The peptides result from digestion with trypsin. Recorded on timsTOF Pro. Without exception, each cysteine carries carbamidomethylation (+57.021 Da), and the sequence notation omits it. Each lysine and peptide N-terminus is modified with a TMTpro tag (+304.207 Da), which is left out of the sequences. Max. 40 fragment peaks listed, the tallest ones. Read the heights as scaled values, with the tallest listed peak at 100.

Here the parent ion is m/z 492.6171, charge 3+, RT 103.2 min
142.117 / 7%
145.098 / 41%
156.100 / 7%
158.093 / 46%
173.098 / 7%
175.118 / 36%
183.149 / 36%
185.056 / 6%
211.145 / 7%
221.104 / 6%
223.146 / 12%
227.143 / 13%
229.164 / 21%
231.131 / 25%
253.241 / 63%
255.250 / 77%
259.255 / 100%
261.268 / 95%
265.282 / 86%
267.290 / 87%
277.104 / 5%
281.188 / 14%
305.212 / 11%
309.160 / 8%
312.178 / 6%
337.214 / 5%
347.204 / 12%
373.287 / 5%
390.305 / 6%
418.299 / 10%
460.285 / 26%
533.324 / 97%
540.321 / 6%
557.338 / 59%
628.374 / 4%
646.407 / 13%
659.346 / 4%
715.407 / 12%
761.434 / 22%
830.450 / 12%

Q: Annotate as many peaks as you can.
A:
175.12,y1 +R
347.20,y3 +TA
460.29,y4 +I
557.34,y5 +P
628.37,y6 +A
715.41,y7 +S
418.30,b1 +L
533.32,b2 +D
646.41,b3 +I
761.43,b4 +D
158.09,y1-NH3
390.31,a1
305.21,tag ion

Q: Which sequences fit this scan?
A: LDIDSAPITAR
Assignment confidence: 0.99

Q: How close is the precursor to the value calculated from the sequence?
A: Taking 492.6178 as the calculated m/z, the error equals -1.4 ppm.

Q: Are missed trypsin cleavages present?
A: No missed cleavages.